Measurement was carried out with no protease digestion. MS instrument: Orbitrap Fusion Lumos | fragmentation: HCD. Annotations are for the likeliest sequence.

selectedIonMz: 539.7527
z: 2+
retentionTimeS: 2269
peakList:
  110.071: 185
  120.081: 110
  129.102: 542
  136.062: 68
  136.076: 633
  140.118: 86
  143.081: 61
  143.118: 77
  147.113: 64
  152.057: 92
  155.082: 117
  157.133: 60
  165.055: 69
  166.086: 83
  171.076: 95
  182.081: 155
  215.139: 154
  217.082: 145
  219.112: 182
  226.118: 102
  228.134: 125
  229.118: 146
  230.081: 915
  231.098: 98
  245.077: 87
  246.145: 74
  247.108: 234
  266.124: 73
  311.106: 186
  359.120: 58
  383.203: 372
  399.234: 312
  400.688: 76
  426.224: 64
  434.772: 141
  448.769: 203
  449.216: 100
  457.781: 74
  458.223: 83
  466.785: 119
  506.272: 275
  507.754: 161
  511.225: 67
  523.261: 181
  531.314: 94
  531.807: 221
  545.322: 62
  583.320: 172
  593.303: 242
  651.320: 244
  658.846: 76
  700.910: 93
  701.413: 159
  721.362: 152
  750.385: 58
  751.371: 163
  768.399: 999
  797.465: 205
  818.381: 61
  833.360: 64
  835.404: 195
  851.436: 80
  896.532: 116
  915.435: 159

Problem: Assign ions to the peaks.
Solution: y7 (768.399), immonium Y (136.076), y3 (383.203), b2-64 (247.108), b2 (311.106), immonium H (110.071), y5 (583.320), y7-17 (751.371), parent-64^2 (507.754), y8 (915.435), y2-17 (229.118), y2-18 (228.134), y8-18^2 (449.216), y8^2 (458.223), y8-64 (851.436), y2 (246.145), y8-64^2 (426.224), b7 (833.360), y7-18 (750.385)

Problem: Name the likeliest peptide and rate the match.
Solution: YM(+15.99)GQSIHQV
Match confidence: confident
Competing matches: n/a
Another precursor seems to contribute: DENQSPRSF (2+), giving y1 (166.086), b2 (245.077), b3 (359.120), y4 (506.272), y5 (593.303), y6 (721.362), y7 (835.404)